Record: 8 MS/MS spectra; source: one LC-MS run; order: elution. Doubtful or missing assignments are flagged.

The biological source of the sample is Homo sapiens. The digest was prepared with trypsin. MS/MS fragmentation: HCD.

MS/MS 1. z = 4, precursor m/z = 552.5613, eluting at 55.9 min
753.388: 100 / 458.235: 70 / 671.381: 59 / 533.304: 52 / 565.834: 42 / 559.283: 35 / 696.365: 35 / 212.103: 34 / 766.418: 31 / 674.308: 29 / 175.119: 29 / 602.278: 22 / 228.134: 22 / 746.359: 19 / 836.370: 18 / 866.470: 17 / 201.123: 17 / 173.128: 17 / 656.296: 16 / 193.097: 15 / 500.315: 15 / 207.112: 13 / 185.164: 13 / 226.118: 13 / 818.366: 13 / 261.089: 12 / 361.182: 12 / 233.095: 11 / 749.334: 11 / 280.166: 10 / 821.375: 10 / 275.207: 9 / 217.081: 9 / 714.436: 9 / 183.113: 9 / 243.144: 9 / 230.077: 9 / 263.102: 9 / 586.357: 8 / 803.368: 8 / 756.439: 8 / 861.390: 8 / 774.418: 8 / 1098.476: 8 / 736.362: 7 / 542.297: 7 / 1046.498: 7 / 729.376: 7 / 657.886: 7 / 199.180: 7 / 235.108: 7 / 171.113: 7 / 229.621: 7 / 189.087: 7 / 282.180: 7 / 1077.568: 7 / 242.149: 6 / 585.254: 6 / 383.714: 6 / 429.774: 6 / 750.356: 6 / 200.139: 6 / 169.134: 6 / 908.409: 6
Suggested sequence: RRFKGQILMPNIGYGSNKK
Match confidence: 90%
Chemical formula: C98H163N31O25S
Calculated mass: 2206.2157 Da
Intensity explained: 33%
Species: Homo sapiens
Peak assignments: {"275.207": "y2", "500.315": "b8 2+", "533.304": "y5", "565.834": "b9 2+", "671.381": "b11 2+", "696.365": "y6", "736.362": "y7-NH3", "753.388": "y7", "756.439": "b13 2+", "866.470": "y8", "1077.568": "y10"}

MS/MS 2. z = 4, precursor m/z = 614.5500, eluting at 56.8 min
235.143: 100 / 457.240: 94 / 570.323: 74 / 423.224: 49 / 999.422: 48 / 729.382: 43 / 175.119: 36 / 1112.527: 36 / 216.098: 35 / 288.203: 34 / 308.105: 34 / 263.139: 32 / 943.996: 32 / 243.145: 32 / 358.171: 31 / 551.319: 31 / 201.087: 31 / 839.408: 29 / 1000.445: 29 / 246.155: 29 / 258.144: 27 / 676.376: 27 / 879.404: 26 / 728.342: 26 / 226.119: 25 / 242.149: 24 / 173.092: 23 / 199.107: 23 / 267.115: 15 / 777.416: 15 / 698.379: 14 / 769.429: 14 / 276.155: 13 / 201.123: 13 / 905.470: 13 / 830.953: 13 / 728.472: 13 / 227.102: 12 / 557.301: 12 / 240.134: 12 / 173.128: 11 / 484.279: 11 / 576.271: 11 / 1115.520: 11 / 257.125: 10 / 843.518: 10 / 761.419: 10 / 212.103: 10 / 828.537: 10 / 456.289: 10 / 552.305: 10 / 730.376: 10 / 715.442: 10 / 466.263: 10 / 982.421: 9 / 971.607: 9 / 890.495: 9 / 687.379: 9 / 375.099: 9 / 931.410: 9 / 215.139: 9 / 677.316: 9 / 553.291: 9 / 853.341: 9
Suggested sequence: NKDVLQAETSQQLC[+57.0215]C[+57.0215]QKFEK picked at isotope +1
Match confidence: 90%
Chemical formula: C102H168N30O36S2
Calculated mass: 2453.1679 Da
Intensity explained: 46%
Species: Homo sapiens
Peak assignments: {"173.092": "internal-AE-CO", "201.087": "internal-AE", "216.098": "internal-SQ", "226.119": "b2-NH3", "242.149": "internal-LQ", "243.145": "b2", "257.125": "internal-QQ", "258.144": "y2-H2O", "276.155": "y2", "358.171": "b3", "423.224": "y3", "457.240": "b4", "551.319": "y4", "553.291": "b5-NH3", "570.323": "b5", "698.379": "b6", "728.342": "y11 2+", "769.429": "b7", "839.408": "y6", "879.404": "b15-H2O 2+", "982.421": "y7-NH3", "1112.527": "y8"}

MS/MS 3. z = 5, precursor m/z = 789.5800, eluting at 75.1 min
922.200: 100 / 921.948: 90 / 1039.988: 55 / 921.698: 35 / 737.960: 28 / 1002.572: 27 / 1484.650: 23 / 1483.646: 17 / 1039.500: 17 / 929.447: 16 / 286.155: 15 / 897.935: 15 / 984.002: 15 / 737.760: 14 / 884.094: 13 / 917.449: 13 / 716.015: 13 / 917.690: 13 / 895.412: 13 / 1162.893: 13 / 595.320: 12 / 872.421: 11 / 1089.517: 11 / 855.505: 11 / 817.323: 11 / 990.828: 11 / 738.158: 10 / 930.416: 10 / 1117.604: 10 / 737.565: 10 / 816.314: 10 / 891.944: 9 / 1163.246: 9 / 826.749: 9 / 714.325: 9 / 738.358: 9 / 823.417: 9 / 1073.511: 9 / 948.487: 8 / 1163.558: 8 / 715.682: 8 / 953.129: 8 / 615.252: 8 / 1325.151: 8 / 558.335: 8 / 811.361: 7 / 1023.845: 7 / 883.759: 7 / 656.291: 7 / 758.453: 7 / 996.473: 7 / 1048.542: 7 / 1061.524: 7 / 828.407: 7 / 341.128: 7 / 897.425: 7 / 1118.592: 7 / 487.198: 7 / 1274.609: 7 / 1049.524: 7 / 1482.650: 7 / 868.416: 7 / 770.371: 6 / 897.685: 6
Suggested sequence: VC[+57.0215]PTC[+57.0215]QQVLAHGDASSHQALHAARDDDFPSLQAIAR picked at isotope +1
Match confidence: 80%
Peak assignments: {"558.335": "y5", "758.453": "y7", "823.417": "y15 2+", "855.505": "y8", "883.759": "y25 3+", "884.094": "y25 3+ M+1", "891.944": "y16 2+", "929.447": "y26 3+", "948.487": "y17 2+", "953.129": "y27 3+", "984.002": "y18 2+", "990.828": "y28 3+", "1002.572": "y9", "1023.845": "y29 3+", "1117.604": "y10", "1325.151": "y25 2+"}

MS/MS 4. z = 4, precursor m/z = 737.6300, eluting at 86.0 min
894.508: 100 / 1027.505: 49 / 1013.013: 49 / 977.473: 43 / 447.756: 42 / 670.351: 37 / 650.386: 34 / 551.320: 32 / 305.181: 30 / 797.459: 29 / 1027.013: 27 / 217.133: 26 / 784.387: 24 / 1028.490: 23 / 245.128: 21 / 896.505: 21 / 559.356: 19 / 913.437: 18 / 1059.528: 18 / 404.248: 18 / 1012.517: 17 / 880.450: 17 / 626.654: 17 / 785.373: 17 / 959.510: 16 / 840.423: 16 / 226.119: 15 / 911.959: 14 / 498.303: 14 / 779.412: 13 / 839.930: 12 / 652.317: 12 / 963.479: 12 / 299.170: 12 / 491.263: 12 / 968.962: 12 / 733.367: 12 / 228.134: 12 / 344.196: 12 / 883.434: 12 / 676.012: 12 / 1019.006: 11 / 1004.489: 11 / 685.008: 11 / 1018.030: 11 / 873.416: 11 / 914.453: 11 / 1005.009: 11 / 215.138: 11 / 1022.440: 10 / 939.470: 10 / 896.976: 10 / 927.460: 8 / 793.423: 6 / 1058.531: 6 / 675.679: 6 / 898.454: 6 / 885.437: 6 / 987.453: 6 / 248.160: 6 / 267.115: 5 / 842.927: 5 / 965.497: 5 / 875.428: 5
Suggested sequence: VRIEGDNENKLPREDGMVPFVFVGTK picked at isotope +1
Match confidence: 80%
Could also be: VRIEGDNEN[+0.9840]KLPREDGMVPFVFVGTK (confidence 10%)
A deamidated peptide is hard to tell from a heavier isotope of the unmodified one.
Species: Homo sapiens
Peak assignments, taking the likeliest candidate: {"217.133": "internal-PF-CO", "245.128": "internal-PF", "248.160": "y2", "305.181": "y3", "344.196": "internal-VPF", "404.248": "y4", "447.756": "y8 2+", "491.263": "internal-PFVF", "498.303": "b4", "551.320": "y5", "650.386": "y6", "670.351": "b6", "685.008": "b18 3+", "784.387": "b7", "797.459": "y7", "839.930": "y15 2+", "883.434": "b15 2+", "885.437": "a8", "894.508": "y8", "911.959": "b16 2+", "913.437": "b8", "968.962": "b17-NH3 2+", "977.473": "b17 2+", "1027.013": "b18 2+", "1027.505": "b18 2+ M+1"}

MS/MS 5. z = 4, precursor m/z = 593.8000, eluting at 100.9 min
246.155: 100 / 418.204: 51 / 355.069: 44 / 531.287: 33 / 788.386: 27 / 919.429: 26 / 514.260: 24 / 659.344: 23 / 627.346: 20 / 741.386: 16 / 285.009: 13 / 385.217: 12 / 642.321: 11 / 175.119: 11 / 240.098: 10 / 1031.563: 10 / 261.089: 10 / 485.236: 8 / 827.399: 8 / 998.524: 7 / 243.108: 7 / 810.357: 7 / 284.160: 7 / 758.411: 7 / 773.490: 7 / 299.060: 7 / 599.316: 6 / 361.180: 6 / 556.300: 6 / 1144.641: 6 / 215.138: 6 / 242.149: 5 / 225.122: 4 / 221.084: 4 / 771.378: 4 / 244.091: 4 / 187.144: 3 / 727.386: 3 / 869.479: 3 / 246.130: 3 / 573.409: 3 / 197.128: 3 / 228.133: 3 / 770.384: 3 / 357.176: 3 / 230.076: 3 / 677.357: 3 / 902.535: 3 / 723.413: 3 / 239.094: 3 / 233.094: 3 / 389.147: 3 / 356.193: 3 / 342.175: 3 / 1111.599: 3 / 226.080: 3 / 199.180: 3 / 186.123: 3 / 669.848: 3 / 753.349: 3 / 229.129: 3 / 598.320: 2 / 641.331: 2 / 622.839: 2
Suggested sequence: RIDEINKELN[+0.9840]QVMEQLGDAR
Match confidence: 55%
Could also be: RIDEINKELNQ[+0.9840]VMEQLGDAR (confidence 30%); RIDEINKELNQVMEQLGDAR picked at isotope +1 (confidence 10%)
Species: Homo sapiens
Peak assignments, taking the likeliest candidate: {"175.119": "y1", "228.133": "internal-IN", "229.129": "y2-NH3", "233.094": "internal-ME-CO", "242.149": "internal-QL", "244.091": "internal-N[+0.9840]Q", "246.155": "y2", "261.089": "internal-ME", "357.176": "internal-EIN", "361.180": "y3", "385.217": "b3", "389.147": "internal-MEQ", "418.204": "y4", "514.260": "b4", "531.287": "y5", "556.300": "b9 2+", "627.346": "b5", "641.331": "y6-H2O", "642.321": "y6-NH3", "659.344": "y6", "727.386": "b12 2+", "741.386": "b6", "770.384": "y7-H2O", "788.386": "y7", "869.479": "b7", "919.429": "y8", "998.524": "b8", "1111.599": "b9"}

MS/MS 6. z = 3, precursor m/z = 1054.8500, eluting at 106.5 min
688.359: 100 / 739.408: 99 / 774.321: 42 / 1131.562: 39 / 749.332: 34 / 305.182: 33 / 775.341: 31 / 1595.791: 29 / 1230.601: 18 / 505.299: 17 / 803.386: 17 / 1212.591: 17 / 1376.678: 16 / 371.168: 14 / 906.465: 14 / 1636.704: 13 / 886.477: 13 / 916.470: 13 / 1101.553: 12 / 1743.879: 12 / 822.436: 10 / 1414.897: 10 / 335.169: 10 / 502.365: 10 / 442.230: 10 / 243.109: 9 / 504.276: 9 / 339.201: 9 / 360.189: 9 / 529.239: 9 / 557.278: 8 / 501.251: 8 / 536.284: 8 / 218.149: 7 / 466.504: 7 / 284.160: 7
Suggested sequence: LTYPTC[+57.0215]GIGYPVSSAFAFQNTFPHSISAK picked at isotope +1
Match confidence: 60%
Could also be: LTYPTC[+57.0215]GIGYPVSSAFAFQ[+0.9840]NTFPHSISAK (confidence 25%)
A deamidated peptide is hard to tell from a heavier isotope of the unmodified one.
Species: Homo sapiens
Peak assignments, taking the likeliest candidate: {"218.149": "y2", "284.160": "internal-PVS", "305.182": "y3", "360.189": "b3-H2O", "442.230": "internal-PVSSA", "505.299": "y5", "529.239": "internal-PTC[+57.0215]GI", "739.408": "y7", "775.341": "b7-H2O", "886.477": "y8", "1101.553": "y10", "1212.591": "y11-NH3", "1376.678": "y12"}

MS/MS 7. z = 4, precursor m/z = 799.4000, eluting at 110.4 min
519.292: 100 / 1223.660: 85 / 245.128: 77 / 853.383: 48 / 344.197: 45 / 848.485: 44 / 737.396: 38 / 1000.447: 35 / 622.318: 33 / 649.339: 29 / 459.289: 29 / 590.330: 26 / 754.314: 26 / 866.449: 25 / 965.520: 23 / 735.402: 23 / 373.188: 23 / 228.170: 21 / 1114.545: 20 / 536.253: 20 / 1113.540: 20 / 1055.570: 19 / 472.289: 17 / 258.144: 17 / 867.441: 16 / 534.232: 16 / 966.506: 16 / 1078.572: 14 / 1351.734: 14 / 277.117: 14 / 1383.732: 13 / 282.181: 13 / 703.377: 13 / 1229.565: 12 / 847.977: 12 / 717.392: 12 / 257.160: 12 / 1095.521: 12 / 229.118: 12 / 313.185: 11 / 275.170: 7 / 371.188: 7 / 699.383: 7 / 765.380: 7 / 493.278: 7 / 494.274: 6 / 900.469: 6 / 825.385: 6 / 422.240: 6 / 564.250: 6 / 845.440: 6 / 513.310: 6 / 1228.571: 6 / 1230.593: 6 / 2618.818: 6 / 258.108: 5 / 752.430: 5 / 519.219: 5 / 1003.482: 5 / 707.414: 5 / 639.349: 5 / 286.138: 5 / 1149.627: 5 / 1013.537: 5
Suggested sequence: DRFDGYVFLDNKGQEYPAIVEFAPFQK picked at isotope +1
Match confidence: 85%
Chemical formula: C150H213N35O43
Calculated mass: 3192.5557 Da
Intensity explained: 41%
Species: Homo sapiens
Peak assignments: {"257.160": "y2-H2O", "258.144": "y2-NH3", "275.170": "y2", "282.181": "internal-PAI", "373.188": "internal-PFQ", "422.240": "y3", "519.292": "y4", "534.232": "b4", "590.330": "y5", "737.396": "y6", "754.314": "b6", "825.385": "a7", "853.383": "b7", "866.449": "y7", "965.520": "y8", "1000.447": "b8", "1095.521": "b9-H2O", "1113.540": "b9", "1114.545": "b9 M+1", "1149.627": "y10", "1228.571": "b10", "1229.565": "b10 M+1"}

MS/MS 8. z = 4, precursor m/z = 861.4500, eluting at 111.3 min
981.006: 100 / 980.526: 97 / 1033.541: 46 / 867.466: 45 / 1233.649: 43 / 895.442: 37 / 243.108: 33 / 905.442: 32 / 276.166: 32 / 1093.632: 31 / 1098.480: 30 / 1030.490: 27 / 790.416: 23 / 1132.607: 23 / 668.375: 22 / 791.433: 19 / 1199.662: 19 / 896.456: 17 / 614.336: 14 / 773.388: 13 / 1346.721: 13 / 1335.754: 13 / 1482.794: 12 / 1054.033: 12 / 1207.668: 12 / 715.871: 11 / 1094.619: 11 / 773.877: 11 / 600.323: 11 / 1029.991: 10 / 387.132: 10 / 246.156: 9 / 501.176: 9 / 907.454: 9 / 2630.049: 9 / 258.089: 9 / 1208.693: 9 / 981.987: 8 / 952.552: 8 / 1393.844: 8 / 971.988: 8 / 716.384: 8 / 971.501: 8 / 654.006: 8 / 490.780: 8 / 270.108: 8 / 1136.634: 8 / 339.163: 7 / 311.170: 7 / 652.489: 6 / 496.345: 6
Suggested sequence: LSQERPGVLLNQFPC[+57.0215]EN[+0.9840]LLTVKDC[+57.0215]LASIAR
Match confidence: 80%
Could also be: LSQERPGVLLNQFPC[+57.0215]ENLLTVKDC[+57.0215]LASIAR picked at isotope +1 (confidence 10%)
A deamidated peptide is hard to tell from a heavier isotope of the unmodified one.
Species: Homo sapiens
Peak assignments, taking the likeliest candidate: {"243.108": "internal-NQ", "246.156": "y2", "258.089": "internal-PC[+57.0215]", "311.170": "b3-H2O", "387.132": "internal-PC[+57.0215]E", "490.780": "b9 2+", "614.336": "b5", "668.375": "b12 2+", "773.388": "y7-NH3", "790.416": "y7", "867.466": "b8", "905.442": "y8", "971.988": "y17-H2O 2+", "981.006": "y17 2+", "1033.541": "y9", "1093.632": "b10", "1132.607": "y10", "1207.668": "b11", "1233.649": "y11", "1335.754": "b12", "1346.721": "y12", "1482.794": "b13"}